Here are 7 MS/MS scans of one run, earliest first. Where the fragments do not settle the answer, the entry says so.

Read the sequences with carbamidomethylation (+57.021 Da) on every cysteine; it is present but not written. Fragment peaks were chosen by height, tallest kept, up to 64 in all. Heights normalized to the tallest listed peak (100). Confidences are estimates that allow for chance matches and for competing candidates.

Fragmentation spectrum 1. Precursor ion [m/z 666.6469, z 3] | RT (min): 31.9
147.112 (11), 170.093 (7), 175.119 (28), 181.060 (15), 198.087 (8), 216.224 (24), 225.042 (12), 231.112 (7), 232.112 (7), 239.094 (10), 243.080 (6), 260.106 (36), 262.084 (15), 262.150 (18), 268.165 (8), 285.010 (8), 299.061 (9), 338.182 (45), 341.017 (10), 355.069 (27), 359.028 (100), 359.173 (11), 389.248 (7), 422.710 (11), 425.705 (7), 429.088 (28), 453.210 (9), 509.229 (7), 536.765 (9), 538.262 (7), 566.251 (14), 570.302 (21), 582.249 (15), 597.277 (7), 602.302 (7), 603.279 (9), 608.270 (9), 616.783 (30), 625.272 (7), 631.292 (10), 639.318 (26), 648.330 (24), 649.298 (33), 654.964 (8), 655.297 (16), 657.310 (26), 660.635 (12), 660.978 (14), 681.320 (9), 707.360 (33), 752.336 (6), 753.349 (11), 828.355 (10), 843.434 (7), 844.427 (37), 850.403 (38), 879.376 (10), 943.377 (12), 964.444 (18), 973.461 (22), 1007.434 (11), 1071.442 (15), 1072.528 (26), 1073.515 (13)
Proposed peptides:
* QFEHLNHQNPNTFESR (fairly high, 90%)
Formula: C86H124N28O28; Precursor mass error: +2.4 ppm; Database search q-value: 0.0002; Taxon: Mus musculus
Fragment assignments:
147.112 11 unassigned
170.093 7 unassigned
175.119 28 y1
181.060 15 unassigned
198.087 8 unassigned
216.224 24 unassigned
225.042 12 unassigned
231.112 7 unassigned
232.112 7 unassigned
239.094 10 unassigned
243.080 6 unassigned
260.106 36 unassigned
262.084 15 unassigned
262.150 18 y2
268.165 8 unassigned
285.010 8 unassigned
299.061 9 unassigned
338.182 45 unassigned
341.017 10 unassigned
355.069 27 unassigned
359.028 100 unassigned
359.173 11 unassigned
389.248 7 unassigned
422.710 11 unassigned
425.705 7 y7²⁺
429.088 28 unassigned
453.210 9 unassigned
509.229 7 b8-NH3²⁺
536.765 9 unassigned
538.262 7 y4
566.251 14 b9-NH3²⁺
570.302 21 unassigned
582.249 15 unassigned
597.277 7 unassigned
602.302 7 unassigned
603.279 9 unassigned
608.270 9 unassigned
616.783 30 unassigned
625.272 7 unassigned
631.292 10 unassigned
639.318 26 unassigned
648.330 24 unassigned
649.298 33 unassigned
654.964 8 unassigned
655.297 16 unassigned
657.310 26 unassigned
660.635 12 precursor-H2O³⁺
660.978 14 unassigned
681.320 9 unassigned
707.360 33 unassigned
752.336 6 b6-NH3
753.349 11 y6
828.355 10 unassigned
843.434 7 unassigned
844.427 37 unassigned
850.403 38 y7
879.376 10 unassigned
943.377 12 unassigned
964.444 18 y8
973.461 22 unassigned
1007.434 11 unassigned
1071.442 15 unassigned
1072.528 26 unassigned
1073.515 13 unassigned
Probably mixed in: VCVEHHTFFR (2+), giving b2 260.11, b3 359.17, y4 570.30, b5 625.27, y5 707.36, y7 973.46, y8 1072.53

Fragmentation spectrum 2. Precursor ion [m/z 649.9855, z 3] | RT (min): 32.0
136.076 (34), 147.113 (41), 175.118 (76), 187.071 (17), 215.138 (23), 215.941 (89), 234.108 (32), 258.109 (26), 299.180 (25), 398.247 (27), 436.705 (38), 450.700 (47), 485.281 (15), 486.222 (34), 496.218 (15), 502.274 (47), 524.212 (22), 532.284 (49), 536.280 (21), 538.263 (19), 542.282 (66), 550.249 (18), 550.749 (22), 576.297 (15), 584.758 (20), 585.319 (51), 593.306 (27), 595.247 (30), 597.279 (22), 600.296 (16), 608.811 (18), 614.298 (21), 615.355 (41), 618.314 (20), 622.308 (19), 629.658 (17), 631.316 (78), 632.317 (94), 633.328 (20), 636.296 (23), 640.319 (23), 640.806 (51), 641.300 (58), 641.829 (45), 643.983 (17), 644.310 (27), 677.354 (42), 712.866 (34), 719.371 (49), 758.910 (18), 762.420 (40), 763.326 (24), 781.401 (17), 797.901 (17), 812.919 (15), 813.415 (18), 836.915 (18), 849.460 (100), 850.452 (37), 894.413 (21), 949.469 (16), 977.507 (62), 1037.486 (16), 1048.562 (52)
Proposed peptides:
* AGEEHAPAHAQSFLAQQR (high, 99%)
Formula: C83H126N28O27; Precursor mass error: -0.0 ppm; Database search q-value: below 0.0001; Taxon: Mus musculus
Fragment assignments:
136.076 34 unassigned
147.113 41 unassigned
175.118 76 y1
187.071 17 unassigned
215.138 23 unassigned
215.941 89 unassigned
234.108 32 unassigned
258.109 26 b3
299.180 25 unassigned
398.247 27 unassigned
436.705 38 unassigned
450.700 47 b9²⁺
485.281 15 unassigned
486.222 34 b10²⁺
496.218 15 unassigned
502.274 47 y4
524.212 22 b5
532.284 49 unassigned
536.280 21 unassigned
538.263 19 unassigned
542.282 66 unassigned
550.249 18 b11²⁺
550.749 22 b11²⁺ M+1
576.297 15 unassigned
584.758 20 b12-H2O²⁺
585.319 51 unassigned
593.306 27 y10²⁺
595.247 30 b6
597.279 22 unassigned
600.296 16 unassigned
608.811 18 unassigned
614.298 21 unassigned
615.355 41 y5
618.314 20 unassigned
622.308 19 unassigned
629.658 17 unassigned
631.316 78 unassigned
632.317 94 unassigned
633.328 20 unassigned
636.296 23 unassigned
640.319 23 unassigned
640.806 51 unassigned
641.300 58 unassigned
641.829 45 unassigned
643.983 17 precursor-H2O³⁺
644.310 27 precursor-NH3³⁺
677.354 42 y12²⁺
712.866 34 y13²⁺
719.371 49 unassigned
758.910 18 unassigned
762.420 40 y6
763.326 24 b8
781.401 17 y14²⁺
797.901 17 unassigned
812.919 15 unassigned
813.415 18 unassigned
836.915 18 y15-H2O²⁺
849.460 100 y7
850.452 37 unassigned
894.413 21 unassigned
949.469 16 unassigned
977.507 62 y8
1037.486 16 unassigned
1048.562 52 y9

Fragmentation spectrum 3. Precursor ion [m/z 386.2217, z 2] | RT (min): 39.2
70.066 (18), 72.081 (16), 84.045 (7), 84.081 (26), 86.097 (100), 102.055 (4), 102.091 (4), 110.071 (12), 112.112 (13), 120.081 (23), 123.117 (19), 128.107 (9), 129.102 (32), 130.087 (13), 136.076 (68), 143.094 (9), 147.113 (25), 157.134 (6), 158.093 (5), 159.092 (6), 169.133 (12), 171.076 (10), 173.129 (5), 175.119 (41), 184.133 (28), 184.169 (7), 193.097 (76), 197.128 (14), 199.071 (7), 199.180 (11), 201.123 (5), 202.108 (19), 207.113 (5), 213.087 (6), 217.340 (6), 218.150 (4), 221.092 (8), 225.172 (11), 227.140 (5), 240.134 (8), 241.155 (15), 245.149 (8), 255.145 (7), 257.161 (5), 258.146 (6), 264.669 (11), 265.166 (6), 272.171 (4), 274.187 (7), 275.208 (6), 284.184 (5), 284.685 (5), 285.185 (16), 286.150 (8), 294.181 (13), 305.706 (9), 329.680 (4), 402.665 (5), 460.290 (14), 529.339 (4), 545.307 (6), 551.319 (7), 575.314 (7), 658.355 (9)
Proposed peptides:
* ITDLGPR (medium, 75%)
Fragment assignments:
70.066 18 immonium P
72.081 16 unassigned
84.045 7 unassigned
84.081 26 unassigned
86.097 100 immonium L/I
102.055 4 unassigned
102.091 4 unassigned
110.071 12 unassigned
112.112 13 unassigned
120.081 23 unassigned
123.117 19 unassigned
128.107 9 unassigned
129.102 32 unassigned
130.087 13 unassigned
136.076 68 unassigned
143.094 9 unassigned
147.113 25 unassigned
157.134 6 unassigned
158.093 5 y1-NH3
159.092 6 unassigned
169.133 12 unassigned
171.076 10 unassigned
173.129 5 unassigned
175.119 41 y1
184.133 28 unassigned
184.169 7 unassigned
193.097 76 unassigned
197.128 14 b2-H2O
199.071 7 unassigned
199.180 11 unassigned
201.123 5 unassigned
202.108 19 unassigned
207.113 5 unassigned
213.087 6 unassigned
217.340 6 unassigned
218.150 4 unassigned
221.092 8 unassigned
225.172 11 unassigned
227.140 5 unassigned
240.134 8 unassigned
241.155 15 unassigned
245.149 8 unassigned
255.145 7 y2-NH3
257.161 5 unassigned
258.146 6 unassigned
264.669 11 unassigned
265.166 6 unassigned
272.171 4 y2
274.187 7 unassigned
275.208 6 unassigned
284.184 5 unassigned
284.685 5 unassigned
285.185 16 unassigned
286.150 8 unassigned
294.181 13 unassigned
305.706 9 unassigned
329.680 4 y6²⁺
402.665 5 unassigned
460.290 14 unassigned
529.339 4 unassigned
545.307 6 unassigned
551.319 7 unassigned
575.314 7 unassigned
658.355 9 y6

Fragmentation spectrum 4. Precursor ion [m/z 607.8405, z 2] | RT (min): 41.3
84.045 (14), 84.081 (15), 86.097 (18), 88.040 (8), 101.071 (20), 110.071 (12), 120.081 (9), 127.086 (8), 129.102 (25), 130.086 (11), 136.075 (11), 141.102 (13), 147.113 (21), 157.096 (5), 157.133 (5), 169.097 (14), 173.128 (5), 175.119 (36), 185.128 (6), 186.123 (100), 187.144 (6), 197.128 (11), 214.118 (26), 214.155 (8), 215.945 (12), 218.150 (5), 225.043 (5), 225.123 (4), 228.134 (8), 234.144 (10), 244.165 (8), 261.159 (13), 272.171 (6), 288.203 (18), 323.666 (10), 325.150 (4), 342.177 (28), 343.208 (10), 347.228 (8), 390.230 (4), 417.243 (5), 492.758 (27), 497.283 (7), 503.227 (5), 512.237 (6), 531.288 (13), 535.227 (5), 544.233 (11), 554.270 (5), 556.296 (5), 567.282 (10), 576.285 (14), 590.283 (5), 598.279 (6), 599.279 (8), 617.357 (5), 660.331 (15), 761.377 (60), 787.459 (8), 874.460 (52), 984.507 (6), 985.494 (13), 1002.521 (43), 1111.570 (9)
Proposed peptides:
* SPGSVAVSNGVIK (fairly high, 90%)
Formula: C52H91N15O18; Precursor mass error: -0.2 ppm; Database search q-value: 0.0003; Taxon: Mus musculus
Fragment assignments:
84.045 14 unassigned
84.081 15 immonium K-NH3
86.097 18 immonium L/I
88.040 8 unassigned
101.071 20 unassigned
110.071 12 unassigned
120.081 9 unassigned
127.086 8 unassigned
129.102 25 y1-H2O
130.086 11 y1-NH3
136.075 11 unassigned
141.102 13 unassigned
147.113 21 y1
157.096 5 a2
157.133 5 unassigned
169.097 14 unassigned
173.128 5 unassigned
175.119 36 unassigned
185.128 6 unassigned
186.123 100 unassigned
187.144 6 unassigned
197.128 11 unassigned
214.118 26 a3
214.155 8 unassigned
215.945 12 unassigned
218.150 5 unassigned
225.043 5 unassigned
225.123 4 unassigned
228.134 8 unassigned
234.144 10 unassigned
244.165 8 unassigned
261.159 13 unassigned
272.171 6 unassigned
288.203 18 unassigned
323.666 10 unassigned
325.150 4 unassigned
342.177 28 unassigned
343.208 10 unassigned
347.228 8 unassigned
390.230 4 unassigned
417.243 5 unassigned
492.758 27 unassigned
497.283 7 unassigned
503.227 5 unassigned
512.237 6 unassigned
531.288 13 unassigned
535.227 5 unassigned
544.233 11 unassigned
554.270 5 unassigned
556.296 5 unassigned
567.282 10 unassigned
576.285 14 unassigned
590.283 5 unassigned
598.279 6 unassigned
599.279 8 unassigned
617.357 5 y6
660.331 15 unassigned
761.377 60 unassigned
787.459 8 y8
874.460 52 unassigned
984.507 6 unassigned
985.494 13 unassigned
1002.521 43 unassigned
1111.570 9 unassigned
Probably mixed in: NVQLTENEIR (2+), giving y1 175.12, y2 288.20, b3 342.18, y3 417.24, y4 531.29, y5 660.33, y6 761.38, y7 874.46, y8 1002.52

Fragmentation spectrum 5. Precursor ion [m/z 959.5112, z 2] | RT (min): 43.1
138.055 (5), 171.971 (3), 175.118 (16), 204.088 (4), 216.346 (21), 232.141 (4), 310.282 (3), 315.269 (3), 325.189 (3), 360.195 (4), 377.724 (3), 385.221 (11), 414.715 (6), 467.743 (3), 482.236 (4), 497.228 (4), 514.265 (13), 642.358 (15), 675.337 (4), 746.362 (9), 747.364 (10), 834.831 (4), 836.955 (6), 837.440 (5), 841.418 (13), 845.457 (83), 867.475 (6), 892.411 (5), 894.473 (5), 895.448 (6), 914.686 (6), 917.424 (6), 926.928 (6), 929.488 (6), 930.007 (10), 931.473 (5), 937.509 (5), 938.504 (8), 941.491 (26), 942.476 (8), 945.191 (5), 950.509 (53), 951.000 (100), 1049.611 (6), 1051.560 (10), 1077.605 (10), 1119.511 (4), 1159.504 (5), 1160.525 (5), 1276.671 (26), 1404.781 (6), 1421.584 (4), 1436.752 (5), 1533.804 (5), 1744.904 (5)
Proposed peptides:
* IDREKPQPIPYVYGSR (high, 99%)
Formula: C87H136N24O25; Precursor mass error: -1.6 ppm; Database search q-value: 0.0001; Taxon: Mus musculus
Fragment assignments:
138.055 5 unassigned
171.971 3 unassigned
175.118 16 y1
204.088 4 unassigned
216.346 21 unassigned
232.141 4 unassigned
310.282 3 unassigned
315.269 3 unassigned
325.189 3 unassigned
360.195 4 internal PYV
377.724 3 unassigned
385.221 11 b3
414.715 6 unassigned
467.743 3 unassigned
482.236 4 y4
497.228 4 b4-NH3
514.265 13 b4
642.358 15 b5
675.337 4 unassigned
746.362 9 unassigned
747.364 10 unassigned
834.831 4 unassigned
836.955 6 y14-NH3²⁺
837.440 5 unassigned
841.418 13 y7
845.457 83 y14²⁺
867.475 6 b7
892.411 5 unassigned
894.473 5 unassigned
895.448 6 unassigned
914.686 6 unassigned
917.424 6 unassigned
926.928 6 unassigned
929.488 6 unassigned
930.007 10 unassigned
931.473 5 unassigned
937.509 5 unassigned
938.504 8 unassigned
941.491 26 unassigned
942.476 8 unassigned
945.191 5 unassigned
950.509 53 precursor-H2O²⁺
951.000 100 precursor-NH3²⁺
1049.611 6 a9
1051.560 10 y9
1077.605 10 b9
1119.511 4 unassigned
1159.504 5 unassigned
1160.525 5 unassigned
1276.671 26 y11
1404.781 6 y12
1421.584 4 unassigned
1436.752 5 unassigned
1533.804 5 y13
1744.904 5 unassigned

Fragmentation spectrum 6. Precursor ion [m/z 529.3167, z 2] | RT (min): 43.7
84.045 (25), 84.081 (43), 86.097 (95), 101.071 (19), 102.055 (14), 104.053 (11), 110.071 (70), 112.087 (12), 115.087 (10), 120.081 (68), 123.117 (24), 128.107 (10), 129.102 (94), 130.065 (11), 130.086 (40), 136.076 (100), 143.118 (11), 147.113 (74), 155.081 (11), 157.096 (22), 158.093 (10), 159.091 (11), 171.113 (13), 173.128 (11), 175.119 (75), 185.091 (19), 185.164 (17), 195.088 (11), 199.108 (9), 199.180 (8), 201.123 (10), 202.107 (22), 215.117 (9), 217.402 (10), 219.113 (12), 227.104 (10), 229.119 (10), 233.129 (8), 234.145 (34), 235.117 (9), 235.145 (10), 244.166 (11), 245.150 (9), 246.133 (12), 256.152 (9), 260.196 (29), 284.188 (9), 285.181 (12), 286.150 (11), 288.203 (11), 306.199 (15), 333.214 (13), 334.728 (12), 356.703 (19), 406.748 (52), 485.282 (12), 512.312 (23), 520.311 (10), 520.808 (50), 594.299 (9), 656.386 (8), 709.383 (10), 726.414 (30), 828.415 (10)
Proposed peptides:
* RSWLIVQR (fairly high, 85%)
Formula: C48H80N16O11; Precursor mass error: -0.4 ppm; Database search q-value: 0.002; Taxon: Mus musculus
Fragment assignments:
84.045 25 immonium Q-NH3
84.081 43 unassigned
86.097 95 immonium L/I
101.071 19 immonium Q
102.055 14 unassigned
104.053 11 unassigned
110.071 70 unassigned
112.087 12 immonium R-NH3
115.087 10 unassigned
120.081 68 unassigned
123.117 24 unassigned
128.107 10 unassigned
129.102 94 unassigned
130.065 11 unassigned
130.086 40 unassigned
136.076 100 unassigned
143.118 11 unassigned
147.113 74 unassigned
155.081 11 unassigned
157.096 22 unassigned
158.093 10 y1-NH3
159.091 11 immonium W
171.113 13 unassigned
173.128 11 unassigned
175.119 75 y1
185.091 19 unassigned
185.164 17 unassigned
195.088 11 unassigned
199.108 9 unassigned
199.180 8 unassigned
201.123 10 unassigned
202.107 22 unassigned
215.117 9 unassigned
217.402 10 unassigned
219.113 12 unassigned
227.104 10 unassigned
229.119 10 unassigned
233.129 8 unassigned
234.145 34 unassigned
235.117 9 unassigned
235.145 10 unassigned
244.166 11 unassigned
245.150 9 unassigned
246.133 12 unassigned
256.152 9 unassigned
260.196 29 unassigned
284.188 9 unassigned
285.181 12 unassigned
286.150 11 y2-NH3
288.203 11 unassigned
306.199 15 y5-NH3²⁺
333.214 13 unassigned
334.728 12 unassigned
356.703 19 unassigned
406.748 52 unassigned
485.282 12 unassigned
512.312 23 unassigned
520.311 10 precursor-H2O²⁺
520.808 50 precursor-NH3²⁺
594.299 9 unassigned
656.386 8 b5
709.383 10 unassigned
726.414 30 unassigned
828.415 10 unassigned

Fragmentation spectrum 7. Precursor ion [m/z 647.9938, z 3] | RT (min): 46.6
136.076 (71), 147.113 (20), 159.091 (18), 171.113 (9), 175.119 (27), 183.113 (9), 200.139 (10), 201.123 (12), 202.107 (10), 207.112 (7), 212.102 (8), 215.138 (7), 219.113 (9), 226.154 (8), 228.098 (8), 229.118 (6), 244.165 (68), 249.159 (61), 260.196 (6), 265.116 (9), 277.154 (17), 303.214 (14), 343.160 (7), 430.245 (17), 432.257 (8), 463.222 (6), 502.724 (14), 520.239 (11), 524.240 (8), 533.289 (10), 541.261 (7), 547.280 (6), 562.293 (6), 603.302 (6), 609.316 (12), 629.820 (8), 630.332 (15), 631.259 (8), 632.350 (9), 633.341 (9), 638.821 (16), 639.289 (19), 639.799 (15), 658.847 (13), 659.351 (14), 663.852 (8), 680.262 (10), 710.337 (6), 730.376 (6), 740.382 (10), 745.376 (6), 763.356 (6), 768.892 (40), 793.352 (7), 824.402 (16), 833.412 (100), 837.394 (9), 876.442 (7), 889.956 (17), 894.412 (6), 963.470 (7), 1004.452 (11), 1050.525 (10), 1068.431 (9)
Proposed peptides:
* YLEGYVATLNRDDEKR (high, 99%)
Formula: C84H132N24O29; Precursor mass error: +0.2 ppm; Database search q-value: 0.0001; Taxon: Mus musculus
Fragment assignments:
136.076 71 immonium Y
147.113 20 unassigned
159.091 18 unassigned
171.113 9 internal VA
175.119 27 y1
183.113 9 unassigned
200.139 10 unassigned
201.123 12 unassigned
202.107 10 unassigned
207.112 7 unassigned
212.102 8 unassigned
215.138 7 internal TL
219.113 9 unassigned
226.154 8 unassigned
228.098 8 unassigned
229.118 6 unassigned
244.165 68 unassigned
249.159 61 a2
260.196 6 unassigned
265.116 9 unassigned
277.154 17 b2
303.214 14 y2
343.160 7 unassigned
430.245 17 unassigned
432.257 8 y3
463.222 6 b4
502.724 14 unassigned
520.239 11 unassigned
524.240 8 unassigned
533.289 10 unassigned
541.261 7 unassigned
547.280 6 y4
562.293 6 unassigned
603.302 6 unassigned
609.316 12 y10²⁺
629.820 8 unassigned
630.332 15 unassigned
631.259 8 unassigned
632.350 9 unassigned
633.341 9 unassigned
638.821 16 unassigned
639.289 19 unassigned
639.799 15 unassigned
658.847 13 y11²⁺
659.351 14 y11²⁺ M+1
663.852 8 unassigned
680.262 10 unassigned
710.337 6 unassigned
730.376 6 unassigned
740.382 10 y12²⁺
745.376 6 unassigned
763.356 6 unassigned
768.892 40 y13²⁺
793.352 7 unassigned
824.402 16 y14-H2O²⁺
833.412 100 y14²⁺
837.394 9 unassigned
876.442 7 unassigned
889.956 17 y15²⁺
894.412 6 unassigned
963.470 7 unassigned
1004.452 11 unassigned
1050.525 10 unassigned
1068.431 9 unassigned

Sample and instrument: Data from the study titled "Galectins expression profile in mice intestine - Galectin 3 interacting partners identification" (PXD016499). Sample source (organism): Mus musculus. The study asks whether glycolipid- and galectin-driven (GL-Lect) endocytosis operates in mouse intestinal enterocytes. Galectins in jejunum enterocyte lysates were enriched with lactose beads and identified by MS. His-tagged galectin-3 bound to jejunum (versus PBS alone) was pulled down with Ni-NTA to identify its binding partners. Sample details: strain: C57BL/6; material: jejunum enterocytes. Enzymatic digestion was performed using trypsin. Precursors were fragmented using HCD.